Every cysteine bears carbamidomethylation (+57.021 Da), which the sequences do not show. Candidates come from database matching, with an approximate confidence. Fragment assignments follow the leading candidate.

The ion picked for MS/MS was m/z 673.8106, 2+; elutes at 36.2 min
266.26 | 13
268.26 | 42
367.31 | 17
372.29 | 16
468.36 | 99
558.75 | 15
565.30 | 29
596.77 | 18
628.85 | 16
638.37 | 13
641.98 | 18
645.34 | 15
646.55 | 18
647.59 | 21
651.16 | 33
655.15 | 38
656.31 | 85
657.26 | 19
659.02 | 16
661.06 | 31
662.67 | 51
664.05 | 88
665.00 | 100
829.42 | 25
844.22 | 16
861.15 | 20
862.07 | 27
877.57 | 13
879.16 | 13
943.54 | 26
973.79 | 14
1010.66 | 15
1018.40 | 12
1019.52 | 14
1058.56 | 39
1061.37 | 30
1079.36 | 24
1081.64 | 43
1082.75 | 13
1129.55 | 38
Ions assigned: y_2 +SR(+6) = 268.26, y_3 +V = 367.31, y_4 +T = 468.36, y_7 +M(ox)TL = 829.42, y_8 +N = 943.54, y_9 +D = 1058.56, y_10 +A = 1129.55, y_10++ = 565.30, y_11++ +C = 645.34, b_10 = 1079.36, prec-H2O++ = 665.00
Proposed peptides:
1. GCADNM(ox)TLTVSR(+6) [very high, 99%]
Precursor mass error: +0.4 ppm
Explained intensity: 38%
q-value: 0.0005
Protein match: PDZ and LIM domain protein 1 (Pdlim1, O70400)
Residues: 72-83
Protein's organism: Mus musculus
Observed mass: 1345.607 Da

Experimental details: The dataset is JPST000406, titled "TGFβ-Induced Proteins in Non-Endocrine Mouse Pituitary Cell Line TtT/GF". The origin of the sample is Mus musculus. Sample conditions: strain: TtT/GF; material: cultured cells; silac mix: vehicle (light) and TGFβ (heavy); fraction: fraction 12. For digestion, trypsin was used. Spectrometer: LTQ Orbitrap. Fragments were measured at unit resolution, so match them within 0.5 m/z.